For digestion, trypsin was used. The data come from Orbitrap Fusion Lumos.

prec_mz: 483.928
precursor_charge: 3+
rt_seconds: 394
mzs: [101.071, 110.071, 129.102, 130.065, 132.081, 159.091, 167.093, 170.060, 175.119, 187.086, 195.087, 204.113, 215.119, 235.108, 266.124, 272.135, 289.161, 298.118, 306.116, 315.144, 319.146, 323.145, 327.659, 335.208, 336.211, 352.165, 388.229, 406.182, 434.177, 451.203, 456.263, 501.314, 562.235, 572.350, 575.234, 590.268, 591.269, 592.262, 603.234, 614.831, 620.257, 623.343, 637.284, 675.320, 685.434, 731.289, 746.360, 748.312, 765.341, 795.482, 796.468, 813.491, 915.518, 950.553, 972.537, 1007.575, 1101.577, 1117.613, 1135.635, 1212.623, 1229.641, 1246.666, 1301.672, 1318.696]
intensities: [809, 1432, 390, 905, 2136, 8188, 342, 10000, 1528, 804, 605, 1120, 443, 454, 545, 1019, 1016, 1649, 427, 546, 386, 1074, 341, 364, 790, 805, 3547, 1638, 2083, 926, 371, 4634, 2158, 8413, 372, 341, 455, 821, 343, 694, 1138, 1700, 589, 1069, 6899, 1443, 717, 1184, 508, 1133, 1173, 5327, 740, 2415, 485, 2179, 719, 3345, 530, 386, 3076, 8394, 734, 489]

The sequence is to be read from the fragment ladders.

The precursor is at m/z 483.928, its charge is 3+, and its neutral mass is 1448.762 Da.

For the y series, read from the C-terminus and start from water plus a proton (19.018):
y1 175.119: +156.101 = R
y2 289.161: +114.042 = N
y3 388.229: +99.068 = V
y4 501.314: +113.085 = L/I
y5 572.350: +71.036 = A
y6 685.434: +113.084 = L/I
y7 813.491: +128.057 = Q
y8 950.553: +137.062 = H
y9 1007.575: +57.022 = G
y10 1135.635: +128.060 = Q
End of the y ladder to MH+: 314.13 = a gap, perhaps Q + W

Beginning at a proton (1.007), read the b ions from the N-terminus:
b2 315.144: +314.137 = a gap, perhaps Q + W
b? 637.284: +322.140 = residues not identified by this step
b? 765.341: +128.057 = Q

So far the sequence reads [gap 314.137]QGHQLALVNR, with masses in place of the unread parts. Each L may be isoleucine.

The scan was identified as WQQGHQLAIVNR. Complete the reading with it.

314.137 Da is WQ, whose residues add up to 314.138.
The whole peptide comes to 1448.764 Da, against 1448.762 measured.

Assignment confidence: 99%
Assignments: y5 572.350 | y11-NH3 1246.666 | imm W 159.091 | y6 685.434 | y7 813.491 | y4 501.314 | y3 388.229 | y8 950.553 | y9 1007.575 | b2-NH3 298.118 | y1 175.119 | imm H 110.071 | b6-NH3 748.312 | y7-NH3 796.468 | b5-NH3 620.257 | int. QGH 323.145 | y2-NH3 272.135 | y2 289.161 | int. QQGH 451.203 | imm Q 101.071 | int. GH 195.087 | b5 637.284 | b2 315.144 | int. HQ 266.124 | y10 1135.635 | b6 765.341 | b5++ 319.146 | int. GH-CO 167.093